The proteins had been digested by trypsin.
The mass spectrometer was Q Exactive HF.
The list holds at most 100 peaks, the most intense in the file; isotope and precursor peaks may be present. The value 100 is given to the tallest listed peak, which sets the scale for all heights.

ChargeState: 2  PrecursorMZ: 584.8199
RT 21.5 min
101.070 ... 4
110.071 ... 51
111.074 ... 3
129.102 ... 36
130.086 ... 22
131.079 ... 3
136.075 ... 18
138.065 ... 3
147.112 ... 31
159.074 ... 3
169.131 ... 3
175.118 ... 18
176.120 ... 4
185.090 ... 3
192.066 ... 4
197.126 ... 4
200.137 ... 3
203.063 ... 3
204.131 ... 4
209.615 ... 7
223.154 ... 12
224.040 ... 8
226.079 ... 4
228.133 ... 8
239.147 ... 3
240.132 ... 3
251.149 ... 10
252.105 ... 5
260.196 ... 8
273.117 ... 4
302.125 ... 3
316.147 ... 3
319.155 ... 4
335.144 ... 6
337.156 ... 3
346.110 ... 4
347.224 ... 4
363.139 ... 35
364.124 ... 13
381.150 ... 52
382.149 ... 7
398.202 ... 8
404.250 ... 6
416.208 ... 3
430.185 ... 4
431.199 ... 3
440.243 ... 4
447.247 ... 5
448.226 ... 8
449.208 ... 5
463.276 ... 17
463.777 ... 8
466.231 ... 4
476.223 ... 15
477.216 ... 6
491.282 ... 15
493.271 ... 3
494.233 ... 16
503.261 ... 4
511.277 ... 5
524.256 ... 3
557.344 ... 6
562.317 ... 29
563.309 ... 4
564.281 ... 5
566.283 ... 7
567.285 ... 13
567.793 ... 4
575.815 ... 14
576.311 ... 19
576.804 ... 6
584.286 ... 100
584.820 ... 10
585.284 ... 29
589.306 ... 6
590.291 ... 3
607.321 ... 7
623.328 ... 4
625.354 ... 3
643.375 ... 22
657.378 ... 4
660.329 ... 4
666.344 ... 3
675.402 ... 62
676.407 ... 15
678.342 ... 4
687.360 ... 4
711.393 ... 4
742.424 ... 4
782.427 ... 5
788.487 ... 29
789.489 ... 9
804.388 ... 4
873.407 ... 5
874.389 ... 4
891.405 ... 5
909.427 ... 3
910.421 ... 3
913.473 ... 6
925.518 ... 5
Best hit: ENHIIASGSIK (confidence 0.99)
Modifications: none
Chemical formula: C50H85N15O17
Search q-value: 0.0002
Assigned peaks: 110.071 -> imm. H; 111.074 -> imm. H isotope; 129.102 -> y1-H2O; 130.086 -> y1-NH3; 131.079 -> int. AS-CO; 147.112 -> y1; 159.074 -> int. AS; 223.154 -> int. HI-CO; 226.079 -> b2-H2O; 251.149 -> int. HI; 260.196 -> y2; 347.224 -> y3; 363.139 -> b3-H2O; 364.124 -> b3-NH3; 381.150 -> b3; 404.250 -> y4; 463.276 -> y9^2; 463.777 -> y9^2 isotope; 476.223 -> b4-H2O; 491.282 -> y5; 494.233 -> b4; 562.317 -> y6; 575.815 -> precursor-H2O^2; 576.311 -> precursor-NH3^2; 584.820 -> precursor^2; 589.306 -> b5-H2O; 590.291 -> b5-NH3; 607.321 -> b5; 675.402 -> y7; 676.407 -> y7 isotope; 788.487 -> y8; 789.489 -> y8 isotope; 804.388 -> b8-H2O; 909.427 -> b9